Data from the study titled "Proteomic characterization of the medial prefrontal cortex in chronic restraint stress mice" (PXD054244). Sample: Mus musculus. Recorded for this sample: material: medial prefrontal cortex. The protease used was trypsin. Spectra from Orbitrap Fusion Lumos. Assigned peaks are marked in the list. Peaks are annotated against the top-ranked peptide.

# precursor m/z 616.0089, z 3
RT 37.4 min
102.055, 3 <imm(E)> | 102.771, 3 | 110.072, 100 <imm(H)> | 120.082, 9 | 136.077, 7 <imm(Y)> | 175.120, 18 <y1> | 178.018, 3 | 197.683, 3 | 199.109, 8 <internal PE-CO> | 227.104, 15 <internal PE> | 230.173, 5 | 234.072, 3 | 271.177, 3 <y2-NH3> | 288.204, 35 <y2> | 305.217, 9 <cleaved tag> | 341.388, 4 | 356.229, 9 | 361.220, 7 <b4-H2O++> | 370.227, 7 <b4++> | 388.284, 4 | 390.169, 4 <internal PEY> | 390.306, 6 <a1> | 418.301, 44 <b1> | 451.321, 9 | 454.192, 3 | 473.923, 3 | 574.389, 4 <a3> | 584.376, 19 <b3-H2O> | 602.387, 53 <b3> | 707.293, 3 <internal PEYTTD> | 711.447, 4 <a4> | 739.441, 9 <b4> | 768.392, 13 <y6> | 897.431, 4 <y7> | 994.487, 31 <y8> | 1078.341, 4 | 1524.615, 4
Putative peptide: [TMTpro]-IPSHLPEYTTDLR (confidence 0.99)
PTMs: a TMTpro tag on the N-terminus
Molecular formula: C77[13C]7H133N19[15N]2O25
Theoretical neutral mass: 1844.9957 Da
Error: +5.0 ppm
Share of listed intensity explained: 86%
Bonds covered: 8 of 12
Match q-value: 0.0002
Source protein: Slit homolog 3 protein (Slit3, Q9WVB4)
Residues: 526-538
Organism: Mus musculus
Precursor neutral mass: 1845.005 Da
Order not shown by the fragments: P2-S3, Y8-D11